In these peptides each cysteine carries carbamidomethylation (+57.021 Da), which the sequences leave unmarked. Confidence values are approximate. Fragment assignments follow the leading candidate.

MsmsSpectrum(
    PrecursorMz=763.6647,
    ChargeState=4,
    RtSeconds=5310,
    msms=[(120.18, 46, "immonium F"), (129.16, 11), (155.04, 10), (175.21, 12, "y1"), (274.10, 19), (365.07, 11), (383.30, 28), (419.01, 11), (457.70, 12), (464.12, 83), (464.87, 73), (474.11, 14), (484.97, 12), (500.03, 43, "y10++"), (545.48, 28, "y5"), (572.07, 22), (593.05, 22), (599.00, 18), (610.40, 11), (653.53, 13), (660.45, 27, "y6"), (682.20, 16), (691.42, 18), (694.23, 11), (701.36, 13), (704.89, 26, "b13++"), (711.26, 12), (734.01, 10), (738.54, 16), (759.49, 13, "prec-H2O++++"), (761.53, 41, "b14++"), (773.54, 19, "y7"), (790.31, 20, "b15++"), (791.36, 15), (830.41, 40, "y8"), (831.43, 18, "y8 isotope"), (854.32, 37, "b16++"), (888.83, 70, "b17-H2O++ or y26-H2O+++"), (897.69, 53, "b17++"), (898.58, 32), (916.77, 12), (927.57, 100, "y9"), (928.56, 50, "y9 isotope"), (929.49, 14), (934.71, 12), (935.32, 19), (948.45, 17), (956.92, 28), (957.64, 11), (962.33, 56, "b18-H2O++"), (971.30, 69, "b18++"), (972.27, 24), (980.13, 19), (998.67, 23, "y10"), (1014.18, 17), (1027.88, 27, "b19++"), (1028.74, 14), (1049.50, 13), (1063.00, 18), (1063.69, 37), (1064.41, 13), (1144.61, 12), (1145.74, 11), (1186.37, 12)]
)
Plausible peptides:
1. VRDGQLTFILAHGIGQSFIAPGIDAAEVR	very high, 99%
Calculated monoisotopic mass: 3050.6302 Da
Error: -0.2 ppm
Matched intensity: 50%
Bond coverage: 13 of 28
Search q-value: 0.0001
Order taken from the database: V1-G13, A25-V28

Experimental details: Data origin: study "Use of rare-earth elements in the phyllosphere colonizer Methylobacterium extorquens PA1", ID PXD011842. Sample organism: Methylorubrum extorquens PA1. The study examines how rare-earth elements such as La3+ regulate methanol dehydrogenases and other proteins in the phyllosphere bacterium Methylobacterium extorquens PA1. Proteomes of bacteria recovered from Arabidopsis thaliana leaves (in planta) were compared with those of bacteria grown on plates, and La3+-regulated proteins were identified in defined media. Cells lysed in 8 M urea by sonication, reduced with TCEP, alkylated with iodoacetamide, trypsin-digested, C18-desalted; nanoLC on a 50 cm EASY-Spray C18 column, Orbitrap Fusion DDA top-speed with HCD and ion-trap MS2. Experimental condition: strain: PA1; material: bacterial cells. For digestion, trypsin was used. Instrument: Orbitrap Fusion; fragmentation: HCD. Low-resolution MS/MS; allow 0.5 m/z on fragment masses.